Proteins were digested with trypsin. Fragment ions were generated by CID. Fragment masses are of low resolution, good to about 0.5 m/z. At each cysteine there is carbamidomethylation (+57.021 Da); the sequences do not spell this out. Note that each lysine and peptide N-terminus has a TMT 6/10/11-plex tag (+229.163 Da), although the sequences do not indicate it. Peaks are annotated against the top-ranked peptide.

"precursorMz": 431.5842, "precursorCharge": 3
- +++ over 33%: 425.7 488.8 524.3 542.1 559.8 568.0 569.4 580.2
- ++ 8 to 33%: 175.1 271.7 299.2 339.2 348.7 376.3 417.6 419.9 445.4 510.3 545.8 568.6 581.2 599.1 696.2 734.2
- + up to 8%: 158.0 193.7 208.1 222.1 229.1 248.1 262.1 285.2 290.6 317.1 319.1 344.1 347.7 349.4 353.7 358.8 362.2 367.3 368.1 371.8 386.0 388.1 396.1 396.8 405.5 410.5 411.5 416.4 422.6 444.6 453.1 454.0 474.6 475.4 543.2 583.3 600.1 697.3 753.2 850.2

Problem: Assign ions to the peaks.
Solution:
158.0,y1-NH3
175.1,y1
271.7,y6++
299.2,b4++ or y3-H2O
317.1,y3
348.7,y8++
376.3,b6++
386.0,b1
388.1,y4
453.1,b8++
488.8,b9++
524.3,b10++
542.1,y6
543.2,y6 13C
559.8,b11++
580.2,b4-NH3
581.2,b4-NH3 13C
599.1,y7
600.1,y7 13C
696.2,y8
697.3,y8 13C
753.2,y9
850.2,y10

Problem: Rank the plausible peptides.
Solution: RGPGPGPGAAAR
Estimated probability: 0.99
Close rivals: none found